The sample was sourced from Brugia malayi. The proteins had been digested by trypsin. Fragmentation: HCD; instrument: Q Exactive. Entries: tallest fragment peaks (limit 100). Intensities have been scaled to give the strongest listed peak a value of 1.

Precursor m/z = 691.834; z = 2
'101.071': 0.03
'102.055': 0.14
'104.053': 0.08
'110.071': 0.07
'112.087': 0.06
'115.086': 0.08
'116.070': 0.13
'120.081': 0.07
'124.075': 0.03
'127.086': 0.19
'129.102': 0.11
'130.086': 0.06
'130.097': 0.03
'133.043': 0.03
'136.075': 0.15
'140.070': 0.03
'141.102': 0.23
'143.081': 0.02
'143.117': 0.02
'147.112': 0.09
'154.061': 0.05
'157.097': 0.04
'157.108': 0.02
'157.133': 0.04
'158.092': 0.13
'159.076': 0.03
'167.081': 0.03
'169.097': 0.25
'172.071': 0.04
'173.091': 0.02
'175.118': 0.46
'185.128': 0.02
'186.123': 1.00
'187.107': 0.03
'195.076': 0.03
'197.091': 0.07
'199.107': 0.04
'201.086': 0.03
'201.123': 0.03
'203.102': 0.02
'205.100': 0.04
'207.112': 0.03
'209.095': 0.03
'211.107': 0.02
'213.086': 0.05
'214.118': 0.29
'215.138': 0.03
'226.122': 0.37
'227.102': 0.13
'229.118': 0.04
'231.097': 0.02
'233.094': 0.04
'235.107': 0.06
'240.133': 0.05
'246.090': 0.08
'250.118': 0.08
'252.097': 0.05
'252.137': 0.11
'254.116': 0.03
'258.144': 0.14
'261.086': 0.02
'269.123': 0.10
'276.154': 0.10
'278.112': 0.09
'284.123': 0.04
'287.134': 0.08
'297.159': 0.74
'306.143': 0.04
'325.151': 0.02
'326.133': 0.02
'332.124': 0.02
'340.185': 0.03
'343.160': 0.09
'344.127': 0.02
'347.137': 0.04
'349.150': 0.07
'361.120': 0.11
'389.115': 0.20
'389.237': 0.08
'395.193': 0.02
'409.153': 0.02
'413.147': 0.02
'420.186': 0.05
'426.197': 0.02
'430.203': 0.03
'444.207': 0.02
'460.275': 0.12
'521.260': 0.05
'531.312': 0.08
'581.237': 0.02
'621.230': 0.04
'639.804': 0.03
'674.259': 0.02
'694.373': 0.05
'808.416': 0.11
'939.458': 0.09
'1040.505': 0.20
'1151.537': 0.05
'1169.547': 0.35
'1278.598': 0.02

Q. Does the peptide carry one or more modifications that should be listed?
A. No.

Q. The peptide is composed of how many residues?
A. Peptide length = 12 residues.

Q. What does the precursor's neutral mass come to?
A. 1381.653 Da [(m/z − 1.00728) × 2].

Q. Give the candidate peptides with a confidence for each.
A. NVETMNYAAIEK (prob. 0.99)

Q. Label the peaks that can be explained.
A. 147.112 = y1, 276.154 = y2, 389.237 = y3, 460.275 = y4, 531.312 = y5, 694.373 = y6, 808.416 = y7, 939.458 = y8, 1040.505 = y9, 1169.547 = y10, 214.118 = b2, 343.160 = b3, 444.207 = b4, 129.102 = y1-H2O, 130.086 = y1-NH3, 258.144 = y2-H2O, 1151.537 = y10-H2O, 197.091 = b2-NH3, 325.151 = b3-H2O, 326.133 = b3-NH3, 426.197 = b4-H2O, 186.123 = a2, 306.143 = int YAA, 347.137 = int TMN, 349.150 = int NYA, 409.153 = int MNY, 420.186 = int NYAA, 102.055 = imm(E), 104.053 = imm(M), 136.075 = imm(Y)

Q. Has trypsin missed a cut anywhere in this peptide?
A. It has none.

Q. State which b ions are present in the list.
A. b2, b3 and b4.